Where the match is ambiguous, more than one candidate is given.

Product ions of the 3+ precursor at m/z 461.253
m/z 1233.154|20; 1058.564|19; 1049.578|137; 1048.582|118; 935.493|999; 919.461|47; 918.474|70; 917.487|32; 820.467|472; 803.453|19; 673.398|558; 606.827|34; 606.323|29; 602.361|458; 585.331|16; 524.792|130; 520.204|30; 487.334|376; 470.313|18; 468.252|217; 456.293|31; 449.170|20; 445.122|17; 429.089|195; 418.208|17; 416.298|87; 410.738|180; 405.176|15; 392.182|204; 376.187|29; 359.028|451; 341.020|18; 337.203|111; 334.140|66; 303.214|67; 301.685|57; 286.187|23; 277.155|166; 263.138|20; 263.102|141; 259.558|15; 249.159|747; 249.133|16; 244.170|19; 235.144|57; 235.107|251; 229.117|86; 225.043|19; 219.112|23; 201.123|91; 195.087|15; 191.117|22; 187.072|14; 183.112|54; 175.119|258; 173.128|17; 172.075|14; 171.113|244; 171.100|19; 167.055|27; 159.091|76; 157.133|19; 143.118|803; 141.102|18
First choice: AVYLDFADAIKR
Match confidence: 99%
Modifications: none; Formula: C64H100N16O18; Monoisotopic mass: 1380.7402 Da; Backbone bonds with an ion: 10 of 11; From protein: succinate dehydrogenase (sdhA, Q6MRQ0); Residues: 355-366; Species: Bdellovibrio bacteriovorus; Observed mass: 1380.737 Da; Order not fixed by the main ion series: A1-V2
Annotation:
m/z 1233.154|20 (?); 1058.564|19 (?); 1049.578|137 (y9 13C); 1048.582|118 (y9); 935.493|999 (y8); 919.461|47 (?); 918.474|70 (y8-NH3); 917.487|32 (y8-H2O); 820.467|472 (y7); 803.453|19 (?); 673.398|558 (y6); 606.827|34 (y10++ 13C); 606.323|29 (y10++); 602.361|458 (y5); 585.331|16 (y5-NH3); 524.792|130 (y9++); 520.204|30 (?); 487.334|376 (y4); 470.313|18 (y4-NH3); 468.252|217 (y8++); 456.293|31 (?); 449.170|20 (int. DFAD); 445.122|17 (?); 429.089|195 (?); 418.208|17 (?); 416.298|87 (y3); 410.738|180 (y7++); 405.176|15 (int. FADA); 392.182|204 (int. YLD); 376.187|29 (int. LDF); 359.028|451 (?); 341.020|18 (?); 337.203|111 (y6++); 334.140|66 (int. DFA); 303.214|67 (y2); 301.685|57 (y5++); 286.187|23 (y2-NH3); 277.155|166 (int. YL); 263.138|20 (int. VY); 263.102|141 (int. DF); 259.558|15 (?); 249.159|747 (int. YL-CO); 249.133|16 (?); 244.170|19 (y4++); 235.144|57 (int. VY-CO); 235.107|251 (int. DF-CO); 229.117|86 (int. LD); 225.043|19 (?); 219.112|23 (int. FA); 201.123|91 (int. LD-CO); 195.087|15 (?); 191.117|22 (int. FA-CO); 187.072|14 (int. AD); 183.112|54 (?); 175.119|258 (y1); 173.128|17 (?); 172.075|14 (?); 171.113|244 (b2); 171.100|19 (?); 167.055|27 (?); 159.091|76 (?); 157.133|19 (?); 143.118|803 (a2); 141.102|18 (?)

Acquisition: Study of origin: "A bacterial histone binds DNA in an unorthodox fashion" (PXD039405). Conditions of this sample: organism: Bdellovibrio bacteriovorus; material: cells; extract: whole cell extract; method: Q Exactive, HCD, 120 min gradient. Protein digestion was performed with trypsin. Fragmented using HCD.